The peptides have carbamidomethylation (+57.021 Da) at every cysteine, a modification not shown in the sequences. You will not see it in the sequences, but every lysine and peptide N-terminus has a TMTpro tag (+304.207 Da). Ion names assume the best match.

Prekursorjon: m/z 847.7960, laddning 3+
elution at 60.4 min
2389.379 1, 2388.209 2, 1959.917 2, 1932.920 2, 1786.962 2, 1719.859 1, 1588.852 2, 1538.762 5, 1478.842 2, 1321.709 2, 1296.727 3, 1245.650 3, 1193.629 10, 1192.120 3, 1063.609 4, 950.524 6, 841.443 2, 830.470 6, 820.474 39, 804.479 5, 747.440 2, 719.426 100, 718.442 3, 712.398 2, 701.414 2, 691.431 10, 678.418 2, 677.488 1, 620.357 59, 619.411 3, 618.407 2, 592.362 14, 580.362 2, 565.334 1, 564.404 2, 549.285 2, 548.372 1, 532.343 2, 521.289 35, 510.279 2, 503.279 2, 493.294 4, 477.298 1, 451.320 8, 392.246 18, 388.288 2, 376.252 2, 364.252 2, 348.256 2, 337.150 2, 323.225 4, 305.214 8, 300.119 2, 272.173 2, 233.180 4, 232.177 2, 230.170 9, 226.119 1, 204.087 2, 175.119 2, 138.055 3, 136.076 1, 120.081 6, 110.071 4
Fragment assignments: y1 +K 451.320, y3 +TC 712.398, y4 +E 841.443, y8 1245.650, b2 +ED 549.285, b6 1296.727, imm F 120.081, tag ion 305.214
Top candidate: EDIKSDGFSIETCK, 0.90
Modified residues: only the fixed ones
Error: +1.9 ppm
Share of listed intensity explained: 7%

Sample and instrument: Source species: Rattus norvegicus. Sample details: material: hippocampus; time: young adult (8 weeks old at start); tmt mix: ethanol gavage and water gavage rats; fraction: 23. Cleaved with trypsin. Acquisition instrument: Q Exactive HF.